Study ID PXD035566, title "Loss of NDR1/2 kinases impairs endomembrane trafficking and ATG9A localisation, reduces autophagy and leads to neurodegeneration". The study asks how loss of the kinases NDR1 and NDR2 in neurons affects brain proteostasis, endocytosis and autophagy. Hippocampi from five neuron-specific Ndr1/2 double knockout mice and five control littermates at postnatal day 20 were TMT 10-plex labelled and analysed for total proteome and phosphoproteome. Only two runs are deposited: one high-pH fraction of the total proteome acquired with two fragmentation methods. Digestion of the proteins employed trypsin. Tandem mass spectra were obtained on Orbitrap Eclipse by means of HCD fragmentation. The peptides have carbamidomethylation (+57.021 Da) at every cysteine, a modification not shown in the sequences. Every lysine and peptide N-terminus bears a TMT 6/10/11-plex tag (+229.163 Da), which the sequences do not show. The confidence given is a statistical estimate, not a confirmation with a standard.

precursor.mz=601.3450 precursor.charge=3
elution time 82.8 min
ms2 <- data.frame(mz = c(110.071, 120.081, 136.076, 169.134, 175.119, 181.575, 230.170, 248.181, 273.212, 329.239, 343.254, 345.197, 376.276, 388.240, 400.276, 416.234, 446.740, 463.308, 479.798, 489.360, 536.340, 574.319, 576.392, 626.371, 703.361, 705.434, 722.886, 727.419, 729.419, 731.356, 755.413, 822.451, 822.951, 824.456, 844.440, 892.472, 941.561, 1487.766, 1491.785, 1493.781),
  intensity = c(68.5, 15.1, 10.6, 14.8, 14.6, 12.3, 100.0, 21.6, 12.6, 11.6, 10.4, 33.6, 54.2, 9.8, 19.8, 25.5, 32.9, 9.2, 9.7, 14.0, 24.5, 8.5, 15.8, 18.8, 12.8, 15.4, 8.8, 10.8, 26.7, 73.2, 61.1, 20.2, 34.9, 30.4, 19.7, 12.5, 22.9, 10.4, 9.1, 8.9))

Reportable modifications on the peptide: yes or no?
No reportable modification.

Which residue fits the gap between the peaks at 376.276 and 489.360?
gap=113.084; residue=leucine or isoleucine (L/I); residue mass=113.084

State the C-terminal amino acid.
Lysine [K].

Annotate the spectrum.
y1 376.276; y2 489.360; y3 576.392; y4 705.434; y6++ 479.798; y7++ 536.340; y10++ 729.419; b1 345.197; b2 416.234; b4 731.356; b5 844.440; y6-NH3 941.561; a2 388.240; a3 574.319; a4 703.361; intact tag 230.170

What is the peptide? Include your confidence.
DAWEIPRESIK [0.99]

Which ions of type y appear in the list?
y1, y2, y3, y4, y6, y7 and y10.

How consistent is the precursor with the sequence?
theoretical_mz=601.3453; error=-0.4 ppm.

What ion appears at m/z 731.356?
mz=731.356; ion=b4; description=the first 4 residues (DAWE), charge 1+